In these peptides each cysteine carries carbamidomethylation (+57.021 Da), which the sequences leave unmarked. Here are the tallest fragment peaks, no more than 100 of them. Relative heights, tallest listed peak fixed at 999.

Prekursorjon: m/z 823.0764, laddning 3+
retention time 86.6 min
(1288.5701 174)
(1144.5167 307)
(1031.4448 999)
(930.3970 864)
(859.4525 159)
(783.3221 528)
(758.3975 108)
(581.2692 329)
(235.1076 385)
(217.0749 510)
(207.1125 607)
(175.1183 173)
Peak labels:
175.1183,y1
581.2692,y4
783.3221,y6
930.3970,y7
1031.4448,y8
1144.5167,y9
1288.5701,y11
235.1076,b2
207.1125,a2
Top candidate: SFLKKEDALFGSLTFSDNYER (prob. 0.90)
Formula: C112H167N27O36
Calculated monoisotopic mass: 2466.2067 Da
Mass error: +0.3 ppm
Bond coverage: 8 of 20
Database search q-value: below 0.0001
Precursor neutral mass: 2466.207 Da

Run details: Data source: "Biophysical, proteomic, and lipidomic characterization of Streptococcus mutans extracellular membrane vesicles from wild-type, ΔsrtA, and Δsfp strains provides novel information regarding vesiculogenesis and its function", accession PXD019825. Sample source (organism): Streptococcus mutans serotype C. Experimental condition: material: cytoplasmic membrane; medium: Terleckyj defined medium; genotype: srtA deletion. For digestion, trypsin was used. Note that the instrument was Q Exactive HF.